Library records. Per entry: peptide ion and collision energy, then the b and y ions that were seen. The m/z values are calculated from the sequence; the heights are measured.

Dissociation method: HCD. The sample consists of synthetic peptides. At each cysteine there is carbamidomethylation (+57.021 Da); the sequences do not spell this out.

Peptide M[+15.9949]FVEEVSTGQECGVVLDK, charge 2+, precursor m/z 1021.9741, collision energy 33
147.113	12	y1+
262.140	21	y2+
295.111	59	b2+
375.224	26	y3+
394.180	100	b3+
474.292	37	y4+
523.222	20	b4+
573.361	4	y5+
630.382	15	y6+
652.265	21	b5+
751.333	4	b6+
1104.535	4	y10+

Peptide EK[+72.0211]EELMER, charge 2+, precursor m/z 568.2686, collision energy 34
175.119	22	y1+
274.647	1	y4++
304.162	16	y2+
330.166	11	b2+
435.202	34	y3+
459.209	4	b3+
503.747	3	y7++
548.286	34	y4+
677.329	38	y5+
806.371	100	y6+
832.376	7	b6+
1006.487	3	y7+

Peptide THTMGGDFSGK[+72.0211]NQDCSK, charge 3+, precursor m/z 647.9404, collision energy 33
147.113	44	y1+
234.145	40	y2+
239.114	86	b2+
340.162	48	b3+
350.640	5	b7++
471.202	11	b4+
504.724	7	y8++
528.224	9	b5+
585.245	16	b6+
700.272	100	b7+
847.340	44	b8+
934.372	17	b9+
991.394	26	b10+
1008.441	30	y8+
1191.510	11	b11+

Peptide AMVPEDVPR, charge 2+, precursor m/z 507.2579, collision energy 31
175.119	30	y1+
203.085	77	b2+
272.172	16	y2+
302.153	8	b3+
356.685	55	y6++
371.240	17	y3+
406.219	5	y7++
486.267	20	y4+
615.310	13	y5+
643.276	1	b6+
712.362	100	y6+
742.344	1	b7+
811.431	11	y7+
942.471	2	y8+

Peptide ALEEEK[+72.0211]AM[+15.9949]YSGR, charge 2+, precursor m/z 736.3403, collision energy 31
175.119	100	y1+
185.128	81	b2+
232.140	18	y2+
314.171	10	b3+
319.172	34	y3+
482.236	25	y4+
572.256	20	b5+
629.271	32	y5+
700.308	41	y6+
772.372	14	b6+
900.424	20	y7+
1158.510	18	y9+
1287.552	21	y10+

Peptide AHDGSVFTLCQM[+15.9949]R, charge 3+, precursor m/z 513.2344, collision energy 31
105.055	1	b2++
175.119	100	y1+
209.103	28	b2+
322.154	19	y2+
324.130	6	b3+
357.664	1	b7++
381.152	5	b4+
450.213	24	y3+
468.184	20	b5+
567.252	56	b6+
607.786	3	y10++
714.321	35	b7+
733.829	1	y12++
815.368	16	b8+
824.375	1	y6+
928.452	1	b9+

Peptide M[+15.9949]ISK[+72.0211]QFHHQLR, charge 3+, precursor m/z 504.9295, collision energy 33
175.119	28	y1+
261.127	14	b2+
277.164	11	y4++
288.203	13	y2+
345.693	12	y5++
416.262	25	y3+
419.228	12	y6++
483.257	7	y7++
553.320	56	y4+
583.315	25	y8++
626.831	100	y9++
683.373	17	y10++
690.379	30	y5+
837.448	21	y6+
965.506	16	y7+

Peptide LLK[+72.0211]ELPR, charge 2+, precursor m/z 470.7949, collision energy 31
175.119	14	y1+
227.175	17	b2+
272.172	22	y2+
357.711	22	y5++
383.739	1	b6++
385.256	18	y3+
414.253	22	y6++
427.292	10	b3+
514.298	51	y4+
556.334	4	b4+
669.418	1	b5+
714.414	100	y5+
827.499	23	y6+

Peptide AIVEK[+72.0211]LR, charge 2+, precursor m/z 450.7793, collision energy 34
175.119	14	y1+
185.128	23	b2+
284.197	2	b3+
288.203	6	y2+
358.719	1	y5++
488.319	23	y3+
617.362	47	y4+
716.430	100	y5+
829.514	2	y6+

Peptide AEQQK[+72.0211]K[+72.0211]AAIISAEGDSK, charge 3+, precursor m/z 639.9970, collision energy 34
147.113	12	y1+
201.087	11	b2+
234.145	29	y2+
329.146	6	b3+
349.172	6	y3+
406.193	28	y4+
429.222	25	b6++
457.204	9	b4+
464.740	22	b7++
500.259	3	b8++
535.236	22	y5+
606.273	35	y6+
657.320	27	b5+
693.305	100	y7+
806.389	75	y8+
857.436	21	b6+
919.473	24	y9+
928.473	19	b7+
990.510	14	y10+
999.511	32	b8+
1061.547	6	y11+
1112.595	6	b9+

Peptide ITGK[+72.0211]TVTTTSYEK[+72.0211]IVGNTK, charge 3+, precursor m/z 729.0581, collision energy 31
147.113	73	y1+
215.139	42	b2+
248.160	27	y2+
272.160	29	b3+
336.700	3	b6++
362.203	26	y3+
387.224	4	b7++
416.250	15	y7++
419.225	100	y4+
472.277	18	b4+
518.293	90	y5+
631.377	77	y6+
656.343	3	y11++
773.440	5	b7+
831.493	30	y7+
834.441	5	b14++
874.488	6	b8+
957.507	11	y16++
960.536	21	y8+
1036.542	5	y18++
1123.599	16	y9+
1210.631	14	y10+
1311.679	7	y11+
1354.674	4	b12+
1412.727	2	y12+